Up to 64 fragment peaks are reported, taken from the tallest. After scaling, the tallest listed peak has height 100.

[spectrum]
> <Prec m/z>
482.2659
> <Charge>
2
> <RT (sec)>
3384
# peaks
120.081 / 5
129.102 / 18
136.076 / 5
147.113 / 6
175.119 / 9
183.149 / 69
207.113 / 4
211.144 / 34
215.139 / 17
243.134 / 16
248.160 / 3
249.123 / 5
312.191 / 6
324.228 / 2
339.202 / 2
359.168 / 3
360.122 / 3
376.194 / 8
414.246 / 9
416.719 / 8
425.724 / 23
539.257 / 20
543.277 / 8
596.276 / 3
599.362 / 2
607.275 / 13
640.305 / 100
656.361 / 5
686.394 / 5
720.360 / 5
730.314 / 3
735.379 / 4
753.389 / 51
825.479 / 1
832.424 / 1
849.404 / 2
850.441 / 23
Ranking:
  LPITYSNR 99%
Mods: none
Molecular formula: C43H70N12O13
Mass error: -1.3 ppm
Explained intensity: 76%
Bond coverage: 6 of 7
Protein: F-box DNA helicase 1 (FBH1, Q8NFZ0)
Location: 983-990
Neutral mass: 962.517 Da
Peak labels: 136.08 -> immonium Y | 175.12 -> y1 | 183.15 -> a2 | 211.14 -> b2 | 215.14 -> IT internal | 312.19 -> PIT internal | 324.23 -> b3 | 359.17 -> y3-NH3 | 376.19 -> y3 | 416.72 -> y7-H2O^2 | 425.72 -> y7^2 | 539.26 -> y4 | 640.31 -> y5 | 735.38 -> y6-H2O | 753.39 -> y6 | 832.42 -> y7-H2O | 850.44 -> y7

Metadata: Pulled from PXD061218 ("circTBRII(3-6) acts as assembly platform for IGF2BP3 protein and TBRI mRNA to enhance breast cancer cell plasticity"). The sample is from Homo sapiens. Sample details: strain: MDA-MB-231; material: cell lysate; extract: RNA pull-down with biotinylated antisense probe, on-bead tryptic digest. Digest: trypsin. Data were collected with HCD fragmentation on Orbitrap Exploris 480.